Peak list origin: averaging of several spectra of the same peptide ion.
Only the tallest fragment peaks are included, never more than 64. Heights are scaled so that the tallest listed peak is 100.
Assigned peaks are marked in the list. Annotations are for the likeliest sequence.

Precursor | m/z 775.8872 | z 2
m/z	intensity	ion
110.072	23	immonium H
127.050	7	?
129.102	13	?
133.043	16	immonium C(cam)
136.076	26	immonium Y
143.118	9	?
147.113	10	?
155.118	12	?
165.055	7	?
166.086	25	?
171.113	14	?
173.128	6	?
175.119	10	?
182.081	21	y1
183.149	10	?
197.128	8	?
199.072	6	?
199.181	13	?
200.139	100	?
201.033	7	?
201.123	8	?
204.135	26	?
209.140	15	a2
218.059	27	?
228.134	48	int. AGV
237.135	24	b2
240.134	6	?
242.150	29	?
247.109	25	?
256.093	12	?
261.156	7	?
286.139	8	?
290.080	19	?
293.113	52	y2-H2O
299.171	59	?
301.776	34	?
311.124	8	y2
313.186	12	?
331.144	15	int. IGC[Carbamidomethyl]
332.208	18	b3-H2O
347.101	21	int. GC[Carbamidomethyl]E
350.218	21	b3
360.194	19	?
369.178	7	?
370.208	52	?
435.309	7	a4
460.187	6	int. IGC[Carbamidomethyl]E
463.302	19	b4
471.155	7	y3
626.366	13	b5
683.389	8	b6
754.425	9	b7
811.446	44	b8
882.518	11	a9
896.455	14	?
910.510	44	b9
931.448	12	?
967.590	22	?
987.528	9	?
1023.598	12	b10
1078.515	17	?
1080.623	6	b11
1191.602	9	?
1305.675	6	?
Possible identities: {"HVLIYGAGVIGC[Carbamidomethyl]EY": "almost certain"}
Modified residues: carbamidomethylation on C12 | Molecular formula: C71H107N17O20S | Theoretical neutral mass: 1549.7599 Da | Backbone bonds with an ion: 12 of 13 | From protein: Soluble pyridine nucleotide transhydrogenase (sthA, P27306) | Residues: 178-191 | Taxon: Escherichia coli

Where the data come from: The biological material was derived from Escherichia coli. Note that fragmentation was by HCD.